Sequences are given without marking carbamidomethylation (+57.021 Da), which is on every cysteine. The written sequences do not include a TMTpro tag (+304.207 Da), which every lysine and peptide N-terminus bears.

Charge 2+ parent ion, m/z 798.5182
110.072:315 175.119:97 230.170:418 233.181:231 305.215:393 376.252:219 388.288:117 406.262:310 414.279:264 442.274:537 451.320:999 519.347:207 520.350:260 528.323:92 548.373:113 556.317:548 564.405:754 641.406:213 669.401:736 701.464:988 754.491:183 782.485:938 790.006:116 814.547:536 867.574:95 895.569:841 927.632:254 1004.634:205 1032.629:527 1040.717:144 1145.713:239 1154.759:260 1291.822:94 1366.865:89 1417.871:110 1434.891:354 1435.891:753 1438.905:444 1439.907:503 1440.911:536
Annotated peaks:
451.320  y(1)+
564.405  y(2)+
701.464  y(3)+
814.547  y(4)+
927.632  y(5)+
1040.717  y(6)+
1154.759  y(7)+
442.274  b(1)+
556.317  b(2)+
669.401  b(3)+
782.485  b(4)+
895.569  b(5)+
1032.629  b(6)+
1145.713  b(7)+
414.279  a(1)+
528.323  a(2)+
641.406  a(3)+
754.491  a(4)+
867.574  a(5)+
1004.634  a(6)+
790.006  precursor-NH3++
110.072  immonium H
305.215  whole tag
What it could be: {"HNLLLHLK": "confident, 99%"}
Share of listed intensity explained: 68%
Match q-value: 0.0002
Protein: Endoribonuclease LACTB2 (LACTB2, Q53H82)
Residues: 259-266
Neutral mass: 1595.022 Da
Residues whose order the peaks leave open: none

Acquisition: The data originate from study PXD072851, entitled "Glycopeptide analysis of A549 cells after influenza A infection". Experimental condition: organism: Homo sapiens; influenza A virus; strain: A549; material: cells; fraction: F13. The proteins were cleaved with trypsin. Method used for fragmentation: HCD.